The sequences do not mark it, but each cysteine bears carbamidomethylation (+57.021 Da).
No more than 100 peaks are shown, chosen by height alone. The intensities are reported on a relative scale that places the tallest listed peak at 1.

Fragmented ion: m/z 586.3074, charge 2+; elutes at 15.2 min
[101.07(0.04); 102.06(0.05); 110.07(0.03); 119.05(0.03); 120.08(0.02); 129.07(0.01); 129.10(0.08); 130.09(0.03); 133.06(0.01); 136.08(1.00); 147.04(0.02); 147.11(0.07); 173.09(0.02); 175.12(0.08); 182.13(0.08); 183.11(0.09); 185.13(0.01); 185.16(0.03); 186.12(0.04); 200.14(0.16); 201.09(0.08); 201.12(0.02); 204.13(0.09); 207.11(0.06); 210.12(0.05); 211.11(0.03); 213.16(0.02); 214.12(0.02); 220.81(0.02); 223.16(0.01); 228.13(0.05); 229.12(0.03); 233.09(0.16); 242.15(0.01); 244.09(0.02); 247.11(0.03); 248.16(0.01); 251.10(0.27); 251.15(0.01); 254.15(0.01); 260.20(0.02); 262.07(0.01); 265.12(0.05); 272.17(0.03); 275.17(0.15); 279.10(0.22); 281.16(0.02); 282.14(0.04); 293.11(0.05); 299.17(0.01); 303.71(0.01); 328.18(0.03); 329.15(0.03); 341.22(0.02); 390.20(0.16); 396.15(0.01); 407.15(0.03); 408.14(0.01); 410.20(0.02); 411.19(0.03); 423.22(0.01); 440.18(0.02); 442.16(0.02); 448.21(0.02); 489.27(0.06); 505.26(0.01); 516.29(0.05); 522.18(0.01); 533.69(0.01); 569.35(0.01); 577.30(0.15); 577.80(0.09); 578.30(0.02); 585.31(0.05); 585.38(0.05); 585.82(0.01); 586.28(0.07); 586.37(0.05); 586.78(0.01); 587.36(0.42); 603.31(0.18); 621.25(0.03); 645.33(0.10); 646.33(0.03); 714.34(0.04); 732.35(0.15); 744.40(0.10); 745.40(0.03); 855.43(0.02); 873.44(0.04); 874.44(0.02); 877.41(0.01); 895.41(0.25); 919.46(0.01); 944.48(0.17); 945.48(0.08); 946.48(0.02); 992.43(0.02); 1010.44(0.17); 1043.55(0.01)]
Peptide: QVAEVENNLR - 99%
Matched intensity: 23% | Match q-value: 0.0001 | Neutral mass: 1170.600 Da
Ions assigned:
944.48,y8+
200.14,a2+
577.30,p-H2O++
744.40,y6+
645.33,y5+
577.80,p-H2O++ isotope
945.48,y8+ isotope
175.12,y1+
210.12,b2-H2O+
516.29,y4+
102.06,imm E
228.13,b2+
873.44,y7+
282.14,b3-NH3+
101.07,a1+
646.33,y5+ isotope
211.11,b2-NH3+
411.19,b4-NH3+
745.40,y6+ isotope
578.30,p-H2O++ 2nd isotope
874.44,y7+ isotope
410.20,b4-H2O+
946.48,y8+ 2nd isotope
281.16,b3-H2O+
855.43,y7-H2O+
1043.55,y9+
299.17,b3+

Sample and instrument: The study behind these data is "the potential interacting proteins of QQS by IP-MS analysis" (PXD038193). Sample origin: Arabidopsis thaliana. Experimental condition: material: anthers; time: flower stage 12-15; genotype: wild type; extract: anti-FLAG immunoprecipitation. The peptides come from proteins digested with trypsin. MS instrument: LTQ | fragmentation: HCD.